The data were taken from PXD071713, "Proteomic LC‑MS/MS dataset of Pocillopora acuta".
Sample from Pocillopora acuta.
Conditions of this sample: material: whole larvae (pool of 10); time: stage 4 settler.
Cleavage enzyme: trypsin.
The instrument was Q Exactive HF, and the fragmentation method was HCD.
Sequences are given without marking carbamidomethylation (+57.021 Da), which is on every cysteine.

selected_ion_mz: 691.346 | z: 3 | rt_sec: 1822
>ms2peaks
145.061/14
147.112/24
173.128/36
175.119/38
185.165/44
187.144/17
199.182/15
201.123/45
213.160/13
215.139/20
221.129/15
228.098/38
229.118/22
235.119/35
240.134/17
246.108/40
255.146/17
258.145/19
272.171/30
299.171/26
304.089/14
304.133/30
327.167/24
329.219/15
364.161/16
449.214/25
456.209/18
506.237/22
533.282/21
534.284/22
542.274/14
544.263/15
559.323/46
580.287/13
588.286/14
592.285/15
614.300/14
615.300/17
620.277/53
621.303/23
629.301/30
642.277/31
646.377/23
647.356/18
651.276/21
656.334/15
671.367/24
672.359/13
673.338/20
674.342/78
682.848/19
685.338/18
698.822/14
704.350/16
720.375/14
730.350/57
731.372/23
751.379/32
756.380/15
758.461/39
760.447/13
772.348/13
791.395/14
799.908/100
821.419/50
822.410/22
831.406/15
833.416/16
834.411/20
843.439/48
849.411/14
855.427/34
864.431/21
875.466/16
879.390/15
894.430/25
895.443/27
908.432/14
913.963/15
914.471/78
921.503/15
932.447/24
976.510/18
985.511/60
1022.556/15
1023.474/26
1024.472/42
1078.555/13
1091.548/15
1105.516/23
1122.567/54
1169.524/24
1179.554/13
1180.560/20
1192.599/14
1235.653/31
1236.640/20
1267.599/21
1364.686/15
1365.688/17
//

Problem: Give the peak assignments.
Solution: 145.061 b2; 175.119 y1; 228.098 b3-H2O; 240.134 internal GTV-H2O; 246.108 b3; 258.145 internal GTV; 327.167 b4-H2O; 364.161 internal EPH; 456.209 b5-H2O; 542.274 y4; 544.263 b10^2; 615.300 b12^2; 629.301 y5; 674.342 y12-NH3^2; 682.848 y12^2; 685.338 prec-H2O^3; 730.350 y6; 751.379 y13^2; 791.395 y14-NH3^2; 799.908 y14^2; 843.439 y7; 855.427 y15-H2O^2; 864.431 y15^2; 913.963 y16^2; 914.471 y8; 932.447 b9-H2O; 985.511 y9; 1122.567 y10; 1235.653 y11; 1364.686 y12; 1365.688 y12 13C

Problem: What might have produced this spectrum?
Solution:
#1 SGTVEPHELHAALTSFGYR (0.99)

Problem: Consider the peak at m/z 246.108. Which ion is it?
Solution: m/z 246.108: b3, the first 3 residues (SGT), charge 1+.